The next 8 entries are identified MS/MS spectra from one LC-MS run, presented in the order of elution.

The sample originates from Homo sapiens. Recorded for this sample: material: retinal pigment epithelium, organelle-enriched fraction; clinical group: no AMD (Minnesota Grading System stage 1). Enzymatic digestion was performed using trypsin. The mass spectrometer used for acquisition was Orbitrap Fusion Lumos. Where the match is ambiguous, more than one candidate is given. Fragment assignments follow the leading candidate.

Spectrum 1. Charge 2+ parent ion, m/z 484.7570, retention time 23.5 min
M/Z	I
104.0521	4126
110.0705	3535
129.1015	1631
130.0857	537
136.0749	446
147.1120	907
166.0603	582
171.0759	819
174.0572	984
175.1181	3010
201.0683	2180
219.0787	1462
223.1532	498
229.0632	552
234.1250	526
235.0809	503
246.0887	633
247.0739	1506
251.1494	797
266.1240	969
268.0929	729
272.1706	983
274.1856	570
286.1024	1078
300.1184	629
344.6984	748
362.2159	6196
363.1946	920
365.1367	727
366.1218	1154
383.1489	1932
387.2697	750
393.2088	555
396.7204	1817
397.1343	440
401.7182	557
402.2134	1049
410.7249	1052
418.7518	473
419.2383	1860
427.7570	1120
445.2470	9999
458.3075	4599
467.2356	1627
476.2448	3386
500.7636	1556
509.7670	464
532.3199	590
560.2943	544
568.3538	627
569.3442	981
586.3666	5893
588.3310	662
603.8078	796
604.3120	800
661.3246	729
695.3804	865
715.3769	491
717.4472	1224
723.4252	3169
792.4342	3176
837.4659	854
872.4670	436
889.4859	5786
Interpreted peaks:
mz,ion
175.1181,y1
274.1856,y2
387.2697,y3
458.3075,y4
586.3666,y5
723.4252,y6
362.2159,y6(2+)
837.4659,y7
419.2383,y7(2+)
246.0887,b2
383.1489,b3
569.3442,y5-NH3
410.7249,y7-NH3(2+)
229.0632,b2-NH3
365.1367,b3-H2O
366.1218,b3-NH3
476.2448,prec-NH3(2+)
266.1240,int(HQ)
104.0521,immonium M
110.0705,immonium H
Candidate peptides: {"MNHQALVR": "very high, 99%"}
Bonds covered: 7 of 7; From protein: Golgi-resident adenosine 3',5'-bisphosphate 3'-phosphatase (BPNT2, Q9NX62); Measured neutral mass: 967.499 Da; Residues whose order the peaks leave open: none

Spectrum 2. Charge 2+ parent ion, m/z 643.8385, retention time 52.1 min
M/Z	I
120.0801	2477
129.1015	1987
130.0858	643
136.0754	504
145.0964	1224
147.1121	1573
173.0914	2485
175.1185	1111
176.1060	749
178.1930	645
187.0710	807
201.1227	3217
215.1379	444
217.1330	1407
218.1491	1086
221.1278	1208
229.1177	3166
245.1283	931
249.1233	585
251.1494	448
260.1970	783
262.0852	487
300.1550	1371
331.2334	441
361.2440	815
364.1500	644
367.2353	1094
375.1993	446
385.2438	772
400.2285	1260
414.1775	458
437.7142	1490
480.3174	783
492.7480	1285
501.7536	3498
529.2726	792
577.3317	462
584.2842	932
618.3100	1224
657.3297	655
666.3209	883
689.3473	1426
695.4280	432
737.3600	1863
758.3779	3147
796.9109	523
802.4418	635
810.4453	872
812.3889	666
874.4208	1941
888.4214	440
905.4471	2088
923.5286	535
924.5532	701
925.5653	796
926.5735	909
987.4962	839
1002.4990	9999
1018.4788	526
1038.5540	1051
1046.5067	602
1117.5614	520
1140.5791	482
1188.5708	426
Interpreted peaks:
mz,ion
147.1121,y1
218.1491,y2
810.4453,y7
923.5286,y8
1038.5540,y9
249.1233,b2
364.1500,b3
1140.5791,b10
129.1015,y1-H2O
130.0858,y1-NH3
201.1227,y2-NH3
221.1278,a2
120.0801,immonium F
Candidate peptides: {"FTDLDLQHVAK": "very high, 99%"}
Bonds covered: 5 of 10; From protein: Peroxisomal ATPase PEX1 (PEX1, O43933); Measured neutral mass: 1285.662 Da; Residues whose order the peaks leave open: F1-T2, D5-V9

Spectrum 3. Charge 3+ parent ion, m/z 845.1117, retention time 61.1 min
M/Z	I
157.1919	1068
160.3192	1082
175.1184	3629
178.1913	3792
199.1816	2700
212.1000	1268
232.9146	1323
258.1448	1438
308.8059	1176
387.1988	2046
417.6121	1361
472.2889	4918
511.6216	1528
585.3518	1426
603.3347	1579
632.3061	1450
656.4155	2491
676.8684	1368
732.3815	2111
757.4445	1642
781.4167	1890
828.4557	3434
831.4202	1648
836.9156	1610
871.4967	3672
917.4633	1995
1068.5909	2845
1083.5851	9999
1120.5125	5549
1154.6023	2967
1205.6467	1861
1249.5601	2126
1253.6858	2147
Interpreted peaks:
mz,ion
175.1184,y1
472.2889,y4
656.4155,y6
757.4445,y7
871.4967,y8
1083.5851,y10
1154.6023,y11
1253.6858,y12
781.4167,b7
632.3061,b12-NH3(2+)
199.1816,a2
Candidate peptides: {"LLSDHSKPTAETVAPDNTAIPSLR": "high, 90%"}
Bonds covered: 9 of 23; From protein: SPARC-like protein 1 (SPARCL1, Q14515); Measured neutral mass: 2532.313 Da; Residues whose order the peaks leave open: L1-K7, P8-T12, P15-D16, A19-I20, P21-L23

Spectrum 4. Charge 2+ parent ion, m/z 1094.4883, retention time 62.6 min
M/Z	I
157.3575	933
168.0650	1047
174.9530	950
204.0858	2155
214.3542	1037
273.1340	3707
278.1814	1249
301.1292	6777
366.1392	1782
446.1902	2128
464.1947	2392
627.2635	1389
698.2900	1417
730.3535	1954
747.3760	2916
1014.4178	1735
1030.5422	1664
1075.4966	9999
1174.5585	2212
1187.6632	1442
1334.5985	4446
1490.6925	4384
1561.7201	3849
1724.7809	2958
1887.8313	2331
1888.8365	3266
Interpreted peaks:
mz,ion
747.3760,y6
1075.4966,y9
1174.5585,y10
1334.5985,y11
1490.6925,y13
1561.7201,y14
1724.7809,y15
1887.8313,y16
301.1292,b2
464.1947,b3
627.2635,b4
698.2900,b5
1014.4178,b8
730.3535,y6-NH3
273.1340,a2
1888.8365,y16 13C
Candidate peptides: {"HYYYAGVC(cam)VPAC(cam)PPNTYR": "high, 90%"}
Bonds covered: 8 of 17; From protein: Insulin-like growth factor 1 receptor (IGF1R, P08069); Measured neutral mass: 2186.962 Da; Residues whose order the peaks leave open: H1-Y2, G6-V7, P10-C12, P13-R18

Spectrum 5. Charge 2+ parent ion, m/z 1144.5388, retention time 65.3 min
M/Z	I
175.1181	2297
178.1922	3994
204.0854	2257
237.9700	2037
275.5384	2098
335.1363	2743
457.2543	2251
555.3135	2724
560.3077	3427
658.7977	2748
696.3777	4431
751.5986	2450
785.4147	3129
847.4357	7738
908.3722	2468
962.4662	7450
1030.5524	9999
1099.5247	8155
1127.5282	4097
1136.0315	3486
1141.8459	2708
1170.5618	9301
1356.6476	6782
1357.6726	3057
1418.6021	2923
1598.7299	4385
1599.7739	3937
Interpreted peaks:
mz,ion
175.1181,y1
560.3077,y5
847.4357,y7
962.4662,y8
1099.5247,y9
1170.5618,y10
1356.6476,y12
335.1363,b3
1136.0315,prec-NH3(2+)
Candidate peptides: {"GNYQNLNQSVAHDWTSGLQR": "high, 90%"}
Bonds covered: 8 of 19; From protein: Rho guanine nucleotide exchange factor 10 (ARHGEF10, O15013); Measured neutral mass: 2287.063 Da; Residues whose order the peaks leave open: G1-Y3, Q4-Q8, S9-V10, W14-T15, S16-Q19

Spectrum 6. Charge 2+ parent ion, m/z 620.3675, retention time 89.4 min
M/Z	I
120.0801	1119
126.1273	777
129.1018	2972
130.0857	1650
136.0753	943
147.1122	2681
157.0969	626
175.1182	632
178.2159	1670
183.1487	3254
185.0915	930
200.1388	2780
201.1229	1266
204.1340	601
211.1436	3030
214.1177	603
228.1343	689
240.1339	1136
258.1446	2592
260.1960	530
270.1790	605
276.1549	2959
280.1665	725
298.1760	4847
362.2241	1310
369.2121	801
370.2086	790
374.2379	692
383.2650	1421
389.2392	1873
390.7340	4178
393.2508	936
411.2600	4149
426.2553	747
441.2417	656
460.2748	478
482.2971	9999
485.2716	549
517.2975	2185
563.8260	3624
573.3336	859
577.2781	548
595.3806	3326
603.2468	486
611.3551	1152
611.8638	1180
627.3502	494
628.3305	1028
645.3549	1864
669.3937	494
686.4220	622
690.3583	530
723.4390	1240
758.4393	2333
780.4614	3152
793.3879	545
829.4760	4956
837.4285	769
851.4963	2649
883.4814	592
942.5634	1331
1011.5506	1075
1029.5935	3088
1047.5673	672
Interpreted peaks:
mz,ion
147.1122,y1
276.1549,y2
389.2392,y3
460.2748,y4
228.1343,b2
485.2716,b4
780.4614,b7
390.7340,b7(2+)
851.4963,b8
426.2553,b8(2+)
129.1018,y1-H2O
130.0857,y1-NH3
258.1446,y2-H2O
200.1388,a2
Candidate peptides: {"NLKEVVPAIEK": "very high, 98%"}
Bonds covered: 6 of 10; From protein: Transcription factor SOX-13 (SOX13, Q9UN79); Measured neutral mass: 1238.720 Da; Residues whose order the peaks leave open: N1-L2, K3-E4, V5-P7

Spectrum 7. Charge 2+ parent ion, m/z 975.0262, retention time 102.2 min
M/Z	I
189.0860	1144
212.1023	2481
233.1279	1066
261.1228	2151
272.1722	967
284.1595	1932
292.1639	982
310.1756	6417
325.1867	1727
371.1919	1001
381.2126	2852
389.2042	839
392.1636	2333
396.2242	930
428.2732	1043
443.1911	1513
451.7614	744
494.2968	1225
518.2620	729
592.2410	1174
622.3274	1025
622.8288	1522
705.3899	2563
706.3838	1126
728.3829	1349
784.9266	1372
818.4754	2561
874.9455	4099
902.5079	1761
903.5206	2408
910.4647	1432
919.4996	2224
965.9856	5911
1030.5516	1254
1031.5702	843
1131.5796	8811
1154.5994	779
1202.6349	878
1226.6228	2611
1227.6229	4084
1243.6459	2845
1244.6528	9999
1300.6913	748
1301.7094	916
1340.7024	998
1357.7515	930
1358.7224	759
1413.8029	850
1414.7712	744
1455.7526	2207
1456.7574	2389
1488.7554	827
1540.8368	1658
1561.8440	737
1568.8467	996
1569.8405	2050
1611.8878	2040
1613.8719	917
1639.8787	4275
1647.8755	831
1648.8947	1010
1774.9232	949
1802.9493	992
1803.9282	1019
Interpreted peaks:
mz,ion
310.1756,y2
381.2126,y3
494.2968,y4
705.3899,y6
818.4754,y7
1030.5516,y9
1300.6913,y11
1413.8029,y12
1647.8755,y14
189.0860,b2
389.2042,b4
919.4996,b8
1131.5796,b10
1244.6528,b11
622.8288,b11(2+)
1455.7526,b13
728.3829,b13(2+)
1568.8467,b14
784.9266,b14(2+)
1639.8787,b15
1802.9493,b16
292.1639,y2-H2O
284.1595,b3-H2O
371.1919,b4-H2O
518.2620,b5-H2O
1227.6229,b11-NH3
1540.8368,a14
1611.8878,a15
212.1023,int(PN)
325.1867,int(LPN)
396.2242,int(PNLA)
1456.7574,b13 13C
Candidate peptides: {"TSLSFLNRPDLPNLAYK": "very high, 99%"}
Bonds covered: 12 of 16; From protein: Palmitoyl-protein thioesterase ABHD10, mitochondrial (ABHD10, Q9NUJ1); Measured neutral mass: 1948.038 Da; Residues whose order the peaks leave open: T1-S2, N7-R8, P9-D10, P12-N13

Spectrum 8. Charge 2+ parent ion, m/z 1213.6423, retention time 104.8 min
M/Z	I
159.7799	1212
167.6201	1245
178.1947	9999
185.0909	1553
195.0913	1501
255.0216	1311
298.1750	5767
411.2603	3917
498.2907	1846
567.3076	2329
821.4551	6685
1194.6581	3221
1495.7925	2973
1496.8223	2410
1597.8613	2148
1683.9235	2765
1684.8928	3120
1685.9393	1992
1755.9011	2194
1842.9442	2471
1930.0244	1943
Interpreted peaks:
mz,ion
821.4551,y7
1194.6581,y11
1495.7925,y14
1683.9235,y16
185.0909,b2
298.1750,b3
411.2603,b4
498.2907,b5
567.3076,b6-H2O
1684.8928,b18-H2O
Candidate peptides: {"SPILSSSASTSTLSSAKPFMSLVK": "high, 90%"}
Bonds covered: 8 of 23; From protein: Testis-expressed protein 2 (TEX2, Q8IWB9); Measured neutral mass: 2425.270 Da; Residues whose order the peaks leave open: S1-P2, S6-A8, S9-T10, S11-L13, S14-K17, P18-K24